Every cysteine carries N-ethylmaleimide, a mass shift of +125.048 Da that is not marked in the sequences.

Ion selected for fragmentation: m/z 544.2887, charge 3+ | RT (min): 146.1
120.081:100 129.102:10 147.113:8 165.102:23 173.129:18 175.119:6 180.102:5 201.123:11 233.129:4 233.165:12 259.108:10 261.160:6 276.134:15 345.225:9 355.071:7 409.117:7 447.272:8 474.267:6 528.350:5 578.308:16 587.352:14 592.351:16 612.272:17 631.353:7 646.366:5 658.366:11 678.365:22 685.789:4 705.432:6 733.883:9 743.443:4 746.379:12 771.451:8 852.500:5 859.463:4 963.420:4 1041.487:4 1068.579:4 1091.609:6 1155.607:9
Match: FQSISSEFLGLM(ox)KK [99%]
Calculated mass: 1629.8436 Da
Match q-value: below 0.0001
Organism: Drosophila melanogaster
Precursor neutral mass: 1629.844 Da
Order not shown by the fragments: F1-Q2, S3-I4, S6-E7, G10-K13
Marked peaks: y1 at 147.113; y5 at 592.351; y6 at 705.432; y7 at 852.500; y9 at 1068.579; y10 at 1155.607; y10++ at 578.308; y12++ at 678.365; b2 at 276.134; y1-H2O at 129.102; y5-CH4SO at 528.350; y10-CH4SO at 1091.609; y12-CH4SO++ at 646.366; b2-NH3 at 259.108; internal SI-CO at 173.129; internal SI at 201.123; internal FL-CO at 233.165; internal FL at 261.160; Imm-F at 120.081

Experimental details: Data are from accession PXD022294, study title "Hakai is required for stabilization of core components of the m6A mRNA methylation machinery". Organism: Drosophila melanogaster. Conditions of this sample: strain: S2R+; material: cells; genotype: control knockdown (lacZ dsRNA). Enzyme used for proteolysis: trypsin. Fragmentation was carried out by HCD, with Q Exactive Plus as the instrument.